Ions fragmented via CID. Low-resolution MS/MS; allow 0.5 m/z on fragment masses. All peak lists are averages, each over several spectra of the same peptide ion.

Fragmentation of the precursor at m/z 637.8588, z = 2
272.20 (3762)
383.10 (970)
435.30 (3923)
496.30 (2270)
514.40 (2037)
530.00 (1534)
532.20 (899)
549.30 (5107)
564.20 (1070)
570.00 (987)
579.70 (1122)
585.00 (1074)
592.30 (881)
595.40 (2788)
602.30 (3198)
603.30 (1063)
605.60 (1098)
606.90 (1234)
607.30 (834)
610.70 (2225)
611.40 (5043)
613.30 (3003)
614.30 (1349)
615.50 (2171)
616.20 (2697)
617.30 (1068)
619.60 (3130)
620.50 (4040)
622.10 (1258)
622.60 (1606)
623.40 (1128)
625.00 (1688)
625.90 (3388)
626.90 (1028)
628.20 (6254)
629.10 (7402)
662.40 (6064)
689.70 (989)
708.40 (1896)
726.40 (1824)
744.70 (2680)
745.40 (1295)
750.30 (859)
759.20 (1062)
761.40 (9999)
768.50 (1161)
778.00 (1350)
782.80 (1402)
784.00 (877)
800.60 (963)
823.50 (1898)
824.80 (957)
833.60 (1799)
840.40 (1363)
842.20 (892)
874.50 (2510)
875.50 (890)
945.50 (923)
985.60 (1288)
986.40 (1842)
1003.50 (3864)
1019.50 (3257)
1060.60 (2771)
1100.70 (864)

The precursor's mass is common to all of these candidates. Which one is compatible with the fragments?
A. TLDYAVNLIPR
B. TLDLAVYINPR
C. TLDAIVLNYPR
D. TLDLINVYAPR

Best fit: C
b and y ion matches: 7 for A, 9 for B, 14 for C and 6 for D.

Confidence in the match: confident
Fragment matches: 761.40 [y6+], 629.10 [p-H2O++], 662.40 [y5+], 549.30 [y4+], 435.30 [y3+], 1003.50 [b9+], 272.20 [y2+], 613.30 [b6+], 595.40 [b6-H2O+], 1060.60 [y9+], 874.50 [y7+], 496.30 [b5-H2O+], 514.40 [b5+], 823.50 [b8-NH3+], 708.40 [b7-H2O+], 726.40 [b7+], 614.30 [b6+ isotope], 985.60 [b9-H2O+], 945.50 [y8+], 875.50 [y7+ isotope], 1100.70 [b10+]